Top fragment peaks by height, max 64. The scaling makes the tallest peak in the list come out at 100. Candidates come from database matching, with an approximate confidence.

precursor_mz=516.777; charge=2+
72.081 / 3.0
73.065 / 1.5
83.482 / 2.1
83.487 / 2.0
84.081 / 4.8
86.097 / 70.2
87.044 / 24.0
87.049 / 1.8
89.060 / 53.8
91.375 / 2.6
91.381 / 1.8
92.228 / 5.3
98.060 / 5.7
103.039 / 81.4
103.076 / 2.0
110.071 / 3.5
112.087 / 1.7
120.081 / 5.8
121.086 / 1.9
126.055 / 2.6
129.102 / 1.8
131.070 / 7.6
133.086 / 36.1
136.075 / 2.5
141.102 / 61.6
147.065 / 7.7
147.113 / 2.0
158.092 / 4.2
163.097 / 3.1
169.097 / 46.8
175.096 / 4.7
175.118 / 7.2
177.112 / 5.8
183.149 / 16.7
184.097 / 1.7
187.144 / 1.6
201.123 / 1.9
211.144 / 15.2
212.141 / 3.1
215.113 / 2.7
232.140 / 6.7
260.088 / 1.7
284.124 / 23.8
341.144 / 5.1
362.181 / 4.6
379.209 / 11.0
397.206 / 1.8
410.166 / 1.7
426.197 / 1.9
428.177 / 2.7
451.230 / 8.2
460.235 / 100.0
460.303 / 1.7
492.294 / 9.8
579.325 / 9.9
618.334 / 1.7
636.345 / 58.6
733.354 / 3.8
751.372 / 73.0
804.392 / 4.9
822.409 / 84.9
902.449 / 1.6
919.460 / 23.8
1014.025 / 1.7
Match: IPADGSLFGR
Probability correct: 99%
Calculated monoisotopic mass: 1031.5400 Da; Matched intensity: 70%; Bonds covered: 9 of 9; Protein: Apolipophorins (apolpp, Q9V496); Position in protein: 2151-2160; Observed mass: 1031.539 Da
Annotated peaks: 460.235 y9++; 822.409 y8; 751.372 y7; 86.097 imm. L/I; 141.102 int(PA-CO); 636.345 y6; 169.097 int(PA); 919.460 y9; 284.124 int(PAD); 183.149 a2; 211.144 b2; 379.209 y3; 579.325 y5; 492.294 y4; 451.230 y9-H2O++; 175.118 y1; 232.140 y2; 120.081 imm. F; 341.144 int(PADG); 804.392 y8-H2O; 362.181 y3-NH3; 158.092 y1-NH3; 733.354 y7-H2O; 215.113 y2-NH3; 428.177 int(PADGS); 201.123 int(SL); 397.206 b4; 112.087 imm. R-NH3; 618.334 y6-H2O; 260.088 int(DGS)

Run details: This sample is of Drosophila melanogaster origin. Conditions of this sample: material: larval hemolymph; genotype: fat body Mgat2-V5-TurboID (Golgi-targeted); treatment: wing disc ablation. Protein cleavage by trypsin. Measured on Q Exactive (HCD).